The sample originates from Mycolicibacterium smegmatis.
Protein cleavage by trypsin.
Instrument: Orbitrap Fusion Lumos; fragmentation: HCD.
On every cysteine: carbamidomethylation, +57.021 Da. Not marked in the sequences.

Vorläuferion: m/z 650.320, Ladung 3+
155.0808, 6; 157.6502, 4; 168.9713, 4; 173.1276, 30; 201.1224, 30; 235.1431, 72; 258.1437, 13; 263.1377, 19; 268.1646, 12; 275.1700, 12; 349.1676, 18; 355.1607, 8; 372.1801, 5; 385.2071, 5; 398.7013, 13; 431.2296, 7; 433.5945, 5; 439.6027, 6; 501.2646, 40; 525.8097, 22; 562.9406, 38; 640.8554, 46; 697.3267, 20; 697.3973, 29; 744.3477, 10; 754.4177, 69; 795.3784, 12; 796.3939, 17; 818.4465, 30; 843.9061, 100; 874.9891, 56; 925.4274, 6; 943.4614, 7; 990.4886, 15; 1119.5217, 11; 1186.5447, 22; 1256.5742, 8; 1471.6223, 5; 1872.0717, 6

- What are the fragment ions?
  275.1700: y2 +QK; 501.2646: y4 +PE; 744.3477: y6 +NE; 990.4886: y8 +VF; 1119.5217: y9 +E; 1256.5742: y10 +H; 795.3784: y13^2 +GLY; 843.9061: y14^2 +P; 562.9406: y14^3; 925.4274: y15^2 +Y; 263.1377: b2 +VY; 258.1437: y2-NH3; 235.1431: a2; 268.1646: int(PGL); 355.1607: int(PEQ); 431.2296: int(YPGL); 697.3267: int(PGLYHE)

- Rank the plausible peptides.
  VYPGLYHEVFNEPEQK
Confidence in the match: 99%